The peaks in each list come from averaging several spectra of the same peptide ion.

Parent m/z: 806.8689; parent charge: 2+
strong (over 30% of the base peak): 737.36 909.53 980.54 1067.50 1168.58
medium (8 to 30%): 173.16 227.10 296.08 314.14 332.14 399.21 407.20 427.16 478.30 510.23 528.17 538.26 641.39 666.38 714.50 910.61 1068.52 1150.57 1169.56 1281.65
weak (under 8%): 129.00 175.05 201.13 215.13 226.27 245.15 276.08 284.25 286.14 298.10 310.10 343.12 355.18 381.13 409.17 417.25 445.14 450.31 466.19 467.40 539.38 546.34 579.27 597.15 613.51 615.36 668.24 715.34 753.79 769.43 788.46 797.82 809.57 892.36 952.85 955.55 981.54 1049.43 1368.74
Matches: {"EDSLTSATAAQMMTR": "99%"}
Modifications: none
Residues the ladder does not order: E1-D2, T8-A9
Peak identities: y1+ (175.05), y2+ (276.08), y3+ (407.20), y4+ (538.26), y5+ (666.38), y6+ (737.36), y8+ (909.53), y9+ (980.54), y10+ (1067.50), y11+ (1168.58), y12+ (1281.65), y12++ (641.39), y13+ (1368.74), b2+ (245.15), b3+ (332.14), b4+ (445.14), b5+ (546.34), y8-NH3+ (892.36), y10-H2O+ (1049.43), y11-H2O+ (1150.57), b2-H2O+ (227.10), b3-H2O+ (314.14), b4-H2O+ (427.16), b5-H2O+ (528.17), b6-H2O+ (615.36), a4+ (417.25), y4+ iso1 (539.38), y8+ iso1 (910.61), y9+ iso1 (981.54), y10+ iso1 (1068.52), y11+ iso1 (1169.56)

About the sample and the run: Material from Escherichia coli was analysed. The technique used to fragment the peptides was HCD. Fragments were measured at unit resolution, so match them within 0.5 m/z.